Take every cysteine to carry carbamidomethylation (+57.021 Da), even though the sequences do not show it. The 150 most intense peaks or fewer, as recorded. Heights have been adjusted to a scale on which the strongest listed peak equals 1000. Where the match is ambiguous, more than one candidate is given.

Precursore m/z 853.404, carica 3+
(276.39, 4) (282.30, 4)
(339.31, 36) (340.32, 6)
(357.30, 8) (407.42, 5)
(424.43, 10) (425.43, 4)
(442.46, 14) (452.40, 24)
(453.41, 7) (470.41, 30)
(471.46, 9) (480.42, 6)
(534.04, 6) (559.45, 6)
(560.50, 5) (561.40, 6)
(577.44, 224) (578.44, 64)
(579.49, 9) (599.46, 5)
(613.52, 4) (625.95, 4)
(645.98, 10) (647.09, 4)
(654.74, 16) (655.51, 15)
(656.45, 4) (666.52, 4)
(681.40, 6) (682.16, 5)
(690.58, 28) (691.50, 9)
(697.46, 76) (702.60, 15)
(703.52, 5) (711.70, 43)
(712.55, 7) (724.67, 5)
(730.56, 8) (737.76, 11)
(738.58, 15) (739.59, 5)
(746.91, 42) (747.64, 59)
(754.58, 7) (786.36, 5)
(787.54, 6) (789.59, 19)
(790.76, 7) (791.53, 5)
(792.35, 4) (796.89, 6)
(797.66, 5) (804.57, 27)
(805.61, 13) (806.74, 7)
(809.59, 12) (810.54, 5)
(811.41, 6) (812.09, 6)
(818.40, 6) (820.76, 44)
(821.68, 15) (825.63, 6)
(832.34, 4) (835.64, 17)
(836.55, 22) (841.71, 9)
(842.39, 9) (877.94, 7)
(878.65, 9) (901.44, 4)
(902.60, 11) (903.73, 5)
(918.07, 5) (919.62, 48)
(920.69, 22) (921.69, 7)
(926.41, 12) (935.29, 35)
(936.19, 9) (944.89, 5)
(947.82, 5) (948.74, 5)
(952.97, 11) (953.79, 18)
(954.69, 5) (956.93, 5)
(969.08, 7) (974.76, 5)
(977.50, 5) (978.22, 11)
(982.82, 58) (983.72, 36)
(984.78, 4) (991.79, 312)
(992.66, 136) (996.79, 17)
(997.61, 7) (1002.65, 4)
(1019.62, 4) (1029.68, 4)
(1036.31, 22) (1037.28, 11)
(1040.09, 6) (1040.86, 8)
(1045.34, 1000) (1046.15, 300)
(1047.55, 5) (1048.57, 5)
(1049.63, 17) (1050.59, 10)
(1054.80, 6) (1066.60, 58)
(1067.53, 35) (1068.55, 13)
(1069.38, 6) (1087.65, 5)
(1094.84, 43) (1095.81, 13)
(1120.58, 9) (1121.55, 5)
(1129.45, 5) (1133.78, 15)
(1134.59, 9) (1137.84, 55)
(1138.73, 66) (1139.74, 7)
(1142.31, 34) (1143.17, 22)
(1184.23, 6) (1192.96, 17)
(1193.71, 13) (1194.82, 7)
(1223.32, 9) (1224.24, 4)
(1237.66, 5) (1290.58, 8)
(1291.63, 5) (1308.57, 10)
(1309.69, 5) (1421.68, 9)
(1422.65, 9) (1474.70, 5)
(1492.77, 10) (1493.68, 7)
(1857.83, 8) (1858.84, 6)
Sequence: EYSAAMRPSDEALAFDNLPGFTR
Est. probability: 0.99
Next best: none in contention
Chemical formula: C112H168N30O37S; Monoisotopic mass: 2557.1907 Da; Share of listed intensity explained: 28%; Source protein: Cupin type-2 domain-containing protein (CHLRE_06g290000v5, A0A2K3DQ72); Organism: Chlamydomonas reinhardtii
Fragment assignments: y5 (577.44), y5 M+1 (578.44), y6 (690.58), y6 M+1 (691.50), b13^2 (711.70), b14^2 (746.91), y7 (804.57), y7 M+1 (805.61), b15^2 (820.76), y8 (919.62), y8 M+1 (920.69), b17^2 (935.29), b18^2 (991.79), y9 (1066.60), y9 M+1 (1067.53), y10 (1137.84), b21^2 (1142.31)

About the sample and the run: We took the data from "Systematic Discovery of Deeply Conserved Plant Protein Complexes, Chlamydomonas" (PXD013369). This sample is of Chlamydomonas reinhardtii origin. Recorded for this sample: run type: fraction series; material: whole cells; fraction: 50. Proteolysis: trypsin. The peptide ions were fragmented by CID. Fragments were measured at unit resolution, so match them within 0.5 m/z.